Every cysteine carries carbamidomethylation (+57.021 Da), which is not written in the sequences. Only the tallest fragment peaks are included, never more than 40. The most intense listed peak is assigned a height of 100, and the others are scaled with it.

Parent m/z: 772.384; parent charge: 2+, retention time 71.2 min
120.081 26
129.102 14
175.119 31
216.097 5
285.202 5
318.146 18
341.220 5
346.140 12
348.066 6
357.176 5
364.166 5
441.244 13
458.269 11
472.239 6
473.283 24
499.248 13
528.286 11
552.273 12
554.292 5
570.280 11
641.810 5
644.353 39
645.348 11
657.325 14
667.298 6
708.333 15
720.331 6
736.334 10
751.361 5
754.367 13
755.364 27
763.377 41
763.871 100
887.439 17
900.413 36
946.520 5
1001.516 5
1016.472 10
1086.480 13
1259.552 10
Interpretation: KRNEENEWPVSR
Confidence: near certain
Mods: none | Backbone bonds with an ion: 8 of 11 | Order not fixed by the main ion series: N3-E4, N6-E7, P9-V10
Peak annotations: 175.119 y(1), 285.202 b(2), 441.244 y(4)-NH3, 458.269 y(4), 528.286 b(4), 641.810 b(10) 2+, 644.353 y(5), 657.325 b(5), 708.333 y(11) 2+, 763.377 p-H2O 2+, 763.871 p-NH3 2+, 887.439 y(7), 900.413 b(7), 1016.472 y(8), 1086.480 b(8), 1259.552 y(10)

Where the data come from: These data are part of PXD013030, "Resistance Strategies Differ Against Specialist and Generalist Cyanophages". The study examines how naturally resistant marine Synechococcus cyanobacteria resist infection by specialist and generalist cyanophages, and whether resistance acts outside the cell (blocking entry) or inside it (arrest during infection). Proteomics was run on cyanobacterial cultures infected with cyanophages, plus an uninfected culture. Sample details: organism: Synechococcus; treatment: cyanophage infection. Proteolysis: trypsin. Fragmentation: HCD; instrument: Q Exactive.